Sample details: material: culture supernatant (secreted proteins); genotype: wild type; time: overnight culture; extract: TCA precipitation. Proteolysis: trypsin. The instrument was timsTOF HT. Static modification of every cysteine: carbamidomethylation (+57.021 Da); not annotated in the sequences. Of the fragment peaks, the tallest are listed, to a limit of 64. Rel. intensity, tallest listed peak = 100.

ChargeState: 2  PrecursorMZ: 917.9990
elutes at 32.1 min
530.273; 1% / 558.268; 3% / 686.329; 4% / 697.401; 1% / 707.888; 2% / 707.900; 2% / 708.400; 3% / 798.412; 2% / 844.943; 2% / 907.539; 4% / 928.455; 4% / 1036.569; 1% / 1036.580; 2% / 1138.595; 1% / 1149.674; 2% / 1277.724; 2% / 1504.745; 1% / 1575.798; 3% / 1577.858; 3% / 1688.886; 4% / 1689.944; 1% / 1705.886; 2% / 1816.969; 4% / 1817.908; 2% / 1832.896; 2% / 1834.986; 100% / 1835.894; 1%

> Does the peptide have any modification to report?
The answer is no.

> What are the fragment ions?
697.401 (y7), 907.539 (y9 +PL), 1036.580 (y10 +E), 1149.674 (y11 +L), 1277.724 (y12 +Q), 707.888 (y13 2+ +H), 1577.858 (y14 +Y), 558.268 (b5), 686.329 (b6 +Q), 928.455 (b8 +LE), 1138.595 (b10 +PL), 1504.745 (b14), 1575.798 (b15 +A), 1688.886 (b16 +I), 844.943 (b16 2+), 530.273 (a5), 1834.986 (precursor)

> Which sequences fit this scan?
GSIYHQLEPLGTAHAIK (firm)

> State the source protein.
Nucleotidyltransferase (D1632_04440, A0A3M7LEE5), residues 78 to 94.

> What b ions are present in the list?
b5, b6, b8, b10, b14, b15 and b16.

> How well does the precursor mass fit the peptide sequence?
Calculation gives m/z 917.9941, hence an error of +5.3 ppm.

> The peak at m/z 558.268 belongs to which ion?
The peak at m/z 558.268 is b5: the first 5 residues (GSIYH), charge 1+.